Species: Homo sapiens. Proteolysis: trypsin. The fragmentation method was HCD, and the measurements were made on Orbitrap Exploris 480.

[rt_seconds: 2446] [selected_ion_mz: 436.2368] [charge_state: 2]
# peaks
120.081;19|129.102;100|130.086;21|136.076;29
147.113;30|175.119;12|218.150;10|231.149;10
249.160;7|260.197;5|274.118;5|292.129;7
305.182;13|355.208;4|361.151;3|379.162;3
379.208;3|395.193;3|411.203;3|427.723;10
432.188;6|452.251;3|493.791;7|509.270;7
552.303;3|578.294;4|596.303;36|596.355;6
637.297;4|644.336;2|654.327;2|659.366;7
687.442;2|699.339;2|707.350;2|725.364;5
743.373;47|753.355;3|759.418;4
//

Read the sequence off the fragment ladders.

In neutral form, the 2+ precursor at m/z 436.2368 has a mass of 870.459 Da.

The y ladder begins at 19.018 (water plus a proton) and is read from the C-terminus:
y1 147.113: +128.095 = K
y2 218.150: +71.037 = A
y3 305.182: +87.032 = S
y4 452.251: +147.069 = F
y5 509.270: +57.019 = G
y6 596.303: +87.033 = S
y7 743.373: +147.070 = F
Delta (MH+ - last y): 128.09 = K

b series, read from the N-terminus, beginning at a proton (1.007):
b ion 654.327: +653.320 = a stretch that the mass alone does not identify
b ion 725.364: +71.037 = A
The last b ion falls 128.09 short of MH+ minus water, which corresponds to K

So the match is KFSGFSAK, and its mass works out to 870.460 Da.

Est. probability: 0.99
Peak identities:
- imm F, 120.081
- y1-H2O, 129.102
- y1-NH3, 130.086
- y1, 147.113
- y2, 218.150
- internal-FSG-H2O, 274.118
- internal-FSG, 292.129
- y3, 305.182
- internal-SGFS, 379.162
- parent-NH3++, 427.723
- y4, 452.251
- y5, 509.270
- y6-H2O, 578.294
- y6, 596.303
- b6-NH3, 637.297
- b6, 654.327
- b7-H2O, 707.350
- b7, 725.364
- y7, 743.373